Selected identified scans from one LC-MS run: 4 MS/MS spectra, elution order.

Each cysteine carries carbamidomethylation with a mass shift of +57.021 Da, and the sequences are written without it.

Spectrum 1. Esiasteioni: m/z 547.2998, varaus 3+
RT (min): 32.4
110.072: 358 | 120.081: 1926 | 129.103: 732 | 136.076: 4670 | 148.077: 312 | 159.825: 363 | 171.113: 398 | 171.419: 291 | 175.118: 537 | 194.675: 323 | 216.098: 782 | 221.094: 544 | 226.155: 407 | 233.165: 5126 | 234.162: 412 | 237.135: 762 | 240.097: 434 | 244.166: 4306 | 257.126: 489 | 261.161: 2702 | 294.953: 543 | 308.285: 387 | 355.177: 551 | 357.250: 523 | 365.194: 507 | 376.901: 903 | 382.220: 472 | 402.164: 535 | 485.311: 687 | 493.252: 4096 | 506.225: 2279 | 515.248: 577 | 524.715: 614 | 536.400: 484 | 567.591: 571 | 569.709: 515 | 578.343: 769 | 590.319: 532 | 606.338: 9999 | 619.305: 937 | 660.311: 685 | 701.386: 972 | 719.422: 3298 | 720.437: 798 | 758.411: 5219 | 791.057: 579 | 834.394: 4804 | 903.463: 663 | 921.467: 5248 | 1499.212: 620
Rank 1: VHQQIIYGSEQIPK
Confidence in the match: confident, 99%
Also possible: nothing close
Calculated mass: 1638.8730 Da; Organism: Homo sapiens
Explained peaks:
mz,ion
606.34,b(5)
921.47,y(8)
758.41,y(7)
136.08,Imm-Y
244.17,y(2)
493.25,b(4)
719.42,b(6)
701.39,y(6)
578.34,a(5)
237.14,b(2)
129.10,y(1)-H2O
485.31,y(4)
903.46,y(8)-H2O
221.09,int(YG)
402.16,int(GSEQ)
357.25,y(3)
365.19,b(3)
257.13,int(QQ)
226.16,y(2)-H2O
110.07,Imm-H

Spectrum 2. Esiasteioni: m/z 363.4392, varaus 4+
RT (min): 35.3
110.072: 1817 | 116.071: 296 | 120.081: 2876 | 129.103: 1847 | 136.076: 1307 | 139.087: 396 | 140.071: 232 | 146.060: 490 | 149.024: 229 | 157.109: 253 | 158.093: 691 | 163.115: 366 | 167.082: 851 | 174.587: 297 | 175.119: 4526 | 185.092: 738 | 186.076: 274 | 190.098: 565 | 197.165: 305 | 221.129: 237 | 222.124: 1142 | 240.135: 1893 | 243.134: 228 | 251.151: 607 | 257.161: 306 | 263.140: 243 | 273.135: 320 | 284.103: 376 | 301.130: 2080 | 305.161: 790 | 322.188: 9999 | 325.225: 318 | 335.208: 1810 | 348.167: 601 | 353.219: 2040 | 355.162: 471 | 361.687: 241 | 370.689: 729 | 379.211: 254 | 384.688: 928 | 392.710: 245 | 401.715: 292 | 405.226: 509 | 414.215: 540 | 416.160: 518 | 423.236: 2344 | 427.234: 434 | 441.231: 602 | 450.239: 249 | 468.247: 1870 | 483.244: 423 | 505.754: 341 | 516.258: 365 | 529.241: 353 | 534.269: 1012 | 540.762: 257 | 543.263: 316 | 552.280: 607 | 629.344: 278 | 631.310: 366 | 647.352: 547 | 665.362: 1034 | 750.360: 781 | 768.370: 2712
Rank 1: EKLDYHLETFR
Confidence in the match: confident, 99%
Also possible: nothing close
Calculated mass: 1449.7252 Da; Organism: Homo sapiens
Explained peaks:
mz,ion
322.19,y(2)
175.12,y(1)
120.08,Imm-F
768.37,b(6)-H2O
423.24,y(3)
301.13,int(YH)
353.22,b(3)-H2O
240.14,b(2)-H2O
468.25,b(4)-H2O
110.07,Imm-H
136.08,Imm-Y
665.36,y(5)
534.27,y(4)-H2O
384.69,b(6)-H2O^2
305.16,y(2)-NH3
158.09,y(1)-NH3
251.15,int(HL)
552.28,y(4)
441.23,y(10)^3
647.35,y(5)-H2O
414.22,int(YHL)
416.16,int(DYH)
405.23,y(3)-H2O
483.24,y(7)^2
631.31,b(5)-H2O
529.24,int(LDYH)
505.75,b(8)-H2O^2
273.14,int(YH-CO)
401.72,y(6)^2
540.76,y(8)^2
157.11,y(1)-H2O
450.24,b(7)^2
392.71,y(6)-H2O^2
243.13,int(LE)

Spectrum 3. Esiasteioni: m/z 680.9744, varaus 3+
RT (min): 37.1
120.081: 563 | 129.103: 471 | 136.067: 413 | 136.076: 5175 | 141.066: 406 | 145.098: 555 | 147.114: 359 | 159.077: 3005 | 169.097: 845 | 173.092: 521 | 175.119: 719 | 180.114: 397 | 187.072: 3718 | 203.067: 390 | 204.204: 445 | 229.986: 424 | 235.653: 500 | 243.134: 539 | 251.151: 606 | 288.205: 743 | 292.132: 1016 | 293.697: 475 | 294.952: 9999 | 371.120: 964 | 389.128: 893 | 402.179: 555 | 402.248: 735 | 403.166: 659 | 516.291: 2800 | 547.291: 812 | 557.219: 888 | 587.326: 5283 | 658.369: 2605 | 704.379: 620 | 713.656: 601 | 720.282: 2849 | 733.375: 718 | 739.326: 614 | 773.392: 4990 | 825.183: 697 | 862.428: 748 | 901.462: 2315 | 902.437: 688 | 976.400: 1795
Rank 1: GESDPAYQQYQDAANNLR via the M+1 peak
Confidence in the match: fairly confident, 90%
Also possible: nothing close
Calculated mass: 2038.8981 Da; Organism: Homo sapiens
Explained peaks:
mz,ion
587.33,y(5)
136.08,Imm-Y
773.39,y(7)
187.07,b(2)
159.08,a(2)
720.28,b(7)
516.29,y(4)
658.37,y(6)
901.46,y(8)
976.40,b(9)
292.13,int(YQ)
371.12,b(4)-H2O
389.13,b(4)
557.22,b(6)
169.10,int(PA)
288.21,y(2)
402.25,y(3)
175.12,y(1)
203.07,int(SD)

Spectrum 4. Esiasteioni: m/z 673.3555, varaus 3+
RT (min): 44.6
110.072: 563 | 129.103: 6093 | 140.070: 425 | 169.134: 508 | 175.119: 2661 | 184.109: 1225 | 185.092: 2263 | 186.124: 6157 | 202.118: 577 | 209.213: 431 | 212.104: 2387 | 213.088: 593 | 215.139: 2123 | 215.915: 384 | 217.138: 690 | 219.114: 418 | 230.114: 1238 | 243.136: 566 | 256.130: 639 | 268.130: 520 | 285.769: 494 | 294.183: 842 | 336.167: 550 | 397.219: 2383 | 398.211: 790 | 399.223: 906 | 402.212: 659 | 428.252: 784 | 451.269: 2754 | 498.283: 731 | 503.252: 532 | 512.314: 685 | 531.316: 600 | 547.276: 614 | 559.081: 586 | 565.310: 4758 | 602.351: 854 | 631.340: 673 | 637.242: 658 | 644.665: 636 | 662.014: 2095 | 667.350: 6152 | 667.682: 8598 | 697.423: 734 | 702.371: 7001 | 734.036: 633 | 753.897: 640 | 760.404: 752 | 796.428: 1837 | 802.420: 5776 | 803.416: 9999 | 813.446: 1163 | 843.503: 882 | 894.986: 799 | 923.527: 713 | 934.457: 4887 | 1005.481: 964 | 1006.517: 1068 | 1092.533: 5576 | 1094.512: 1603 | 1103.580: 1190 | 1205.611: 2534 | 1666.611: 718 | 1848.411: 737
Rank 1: QTGKPSTIISAMTHNYLR
Confidence in the match: confident, 99%
Also possible: nothing close
Calculated mass: 2017.0415 Da; Organism: Homo sapiens
Explained peaks:
mz,ion
803.42,y(6)
667.68,precursor-NH3^3
702.37,y(5)
186.12,int(GK)
667.35,precursor-H2O^3
802.42,y(14)^2
1092.53,y(9)
934.46,y(7)
565.31,y(4)
451.27,y(3)
175.12,y(1)
1205.61,y(10)
212.10,b(2)-H2O
397.22,b(4)-H2O
185.09,int(PS)
215.14,int(TI)
796.43,b(8)-NH3
230.11,b(2)
813.45,b(8)
399.22,int(PSTI)
498.28,b(10)-H2O^2
402.21,y(6)^2
753.90,y(13)^2
213.09,b(2)-NH3
202.12,a(2)
110.07,Imm-H
503.25,y(8)^2

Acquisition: organism=Homo sapiens. Protease used: trypsin. Method used for fragmentation: HCD.